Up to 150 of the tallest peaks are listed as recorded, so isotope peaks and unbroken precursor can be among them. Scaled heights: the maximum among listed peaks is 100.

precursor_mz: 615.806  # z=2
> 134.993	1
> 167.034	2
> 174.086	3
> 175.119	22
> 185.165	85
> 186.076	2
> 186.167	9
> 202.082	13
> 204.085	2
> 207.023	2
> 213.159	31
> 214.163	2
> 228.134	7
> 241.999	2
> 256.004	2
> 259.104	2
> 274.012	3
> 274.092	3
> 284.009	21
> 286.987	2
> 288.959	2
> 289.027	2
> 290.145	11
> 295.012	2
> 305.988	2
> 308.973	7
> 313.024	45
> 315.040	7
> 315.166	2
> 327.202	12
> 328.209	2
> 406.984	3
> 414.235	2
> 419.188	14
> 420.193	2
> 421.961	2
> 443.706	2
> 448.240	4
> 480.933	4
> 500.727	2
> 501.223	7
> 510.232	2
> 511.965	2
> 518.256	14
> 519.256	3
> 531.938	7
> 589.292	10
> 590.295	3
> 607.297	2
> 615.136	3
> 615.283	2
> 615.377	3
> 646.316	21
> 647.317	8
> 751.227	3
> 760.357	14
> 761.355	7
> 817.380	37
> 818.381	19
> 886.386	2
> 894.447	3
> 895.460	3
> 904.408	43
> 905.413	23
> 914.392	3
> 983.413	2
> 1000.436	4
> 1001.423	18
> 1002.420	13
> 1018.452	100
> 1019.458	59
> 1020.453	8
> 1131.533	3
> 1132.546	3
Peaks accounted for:
174.086,internal NS-CO
175.119,y1+
185.165,a2+
186.167,a2+ 13C
202.082,internal NS
213.159,b2+
214.163,b2+ 13C
228.134,internal IN
259.104,internal NSG
290.145,y2+
315.166,internal INS
327.202,b3+
328.209,b3+ 13C
414.235,b4+
419.188,y3+
420.193,y3+ 13C
443.706,y9-H2O++
500.727,y10-H2O++
518.256,y4+
519.256,y4+ 13C
589.292,y5+
590.295,y5+ 13C
607.297,precursor-NH3++
646.316,y6+
647.317,y6+ 13C
760.357,y7+
761.355,y7+ 13C
817.380,y8+
818.381,y8+ 13C
904.408,y9+
905.413,y9+ 13C
1000.436,y10-H2O+
1001.423,y10-NH3+
1002.420,y10-NH3+ 13C
1018.452,y10+
1019.458,y10+ 13C
1020.453,y10+ 13C2
1131.533,y11+
1132.546,y11+ 13C
Likeliest peptide: VINSGNGAVEDR
Confidence in the match: secure
Modifications: none | Chemical formula: C49H83N17O20 | Cleavages seen: 11 of 11 | Source protein: CD44 antigen (CD44, P16070) | Measured neutral mass: 1229.597 Da

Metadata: The sample was taken from Homo sapiens. Fragment ions were generated by HCD.